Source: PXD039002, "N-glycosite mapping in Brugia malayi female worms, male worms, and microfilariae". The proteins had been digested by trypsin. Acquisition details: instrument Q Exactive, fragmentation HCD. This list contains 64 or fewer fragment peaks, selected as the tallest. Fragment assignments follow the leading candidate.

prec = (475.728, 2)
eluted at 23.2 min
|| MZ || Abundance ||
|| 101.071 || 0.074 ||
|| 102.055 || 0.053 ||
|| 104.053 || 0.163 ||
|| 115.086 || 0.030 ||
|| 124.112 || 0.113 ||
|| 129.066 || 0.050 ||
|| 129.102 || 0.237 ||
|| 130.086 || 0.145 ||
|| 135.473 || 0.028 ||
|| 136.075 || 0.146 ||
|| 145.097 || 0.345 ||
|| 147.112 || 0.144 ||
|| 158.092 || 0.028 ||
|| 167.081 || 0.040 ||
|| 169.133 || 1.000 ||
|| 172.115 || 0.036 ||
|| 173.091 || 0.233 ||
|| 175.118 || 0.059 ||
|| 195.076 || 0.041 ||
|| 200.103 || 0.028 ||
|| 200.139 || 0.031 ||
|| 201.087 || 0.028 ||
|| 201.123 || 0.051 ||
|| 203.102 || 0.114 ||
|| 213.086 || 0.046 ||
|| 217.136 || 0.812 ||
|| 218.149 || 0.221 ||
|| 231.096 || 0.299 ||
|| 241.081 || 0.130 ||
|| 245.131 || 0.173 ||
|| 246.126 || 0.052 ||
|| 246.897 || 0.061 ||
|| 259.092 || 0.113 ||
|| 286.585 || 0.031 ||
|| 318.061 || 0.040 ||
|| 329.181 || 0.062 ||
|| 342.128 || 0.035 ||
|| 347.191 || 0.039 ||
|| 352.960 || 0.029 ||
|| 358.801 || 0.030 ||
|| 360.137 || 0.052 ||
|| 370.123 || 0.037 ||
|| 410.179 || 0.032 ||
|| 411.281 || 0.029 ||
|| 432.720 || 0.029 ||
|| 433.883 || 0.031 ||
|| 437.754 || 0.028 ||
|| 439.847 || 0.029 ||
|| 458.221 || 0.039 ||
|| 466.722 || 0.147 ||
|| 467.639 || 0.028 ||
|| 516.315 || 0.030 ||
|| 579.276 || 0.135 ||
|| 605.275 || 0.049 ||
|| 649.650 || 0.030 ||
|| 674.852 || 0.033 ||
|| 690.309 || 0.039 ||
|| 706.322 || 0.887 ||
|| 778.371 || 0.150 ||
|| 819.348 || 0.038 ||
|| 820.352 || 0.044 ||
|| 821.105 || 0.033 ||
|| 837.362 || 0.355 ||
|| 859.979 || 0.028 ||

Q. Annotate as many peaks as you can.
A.
147.112 → y_1
218.149 → y_2
347.191 → y_3
605.275 → y_5
706.322 → y_6
837.362 → y_7
245.131 → b_2
129.102 → y_1-H2O
130.086 → y_1-NH3
200.139 → y_2-H2O
201.123 → y_2-NH3
329.181 → y_3-H2O
458.221 → y_4-H2O
819.348 → y_7-H2O
410.179 → y_7-H2O^2
217.136 → a_2
466.722 → precursor-H2O^2
173.091 → EA-CO internal
201.087 → EA internal
203.102 → TE-CO internal
213.086 → TE-H2O internal
231.096 → TE internal
241.081 → EE-H2O internal
259.092 → EE internal
342.128 → TEE-H2O internal
360.137 → TEE internal
102.055 → Imm-E
104.053 → Imm-M

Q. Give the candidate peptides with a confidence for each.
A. IMTEEEAK
Est. probability: 99%

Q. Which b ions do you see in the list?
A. b2.

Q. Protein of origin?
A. BMA-CYC-1 (bma-cyc-1, A0A0K0IZY1), residues 108 to 115.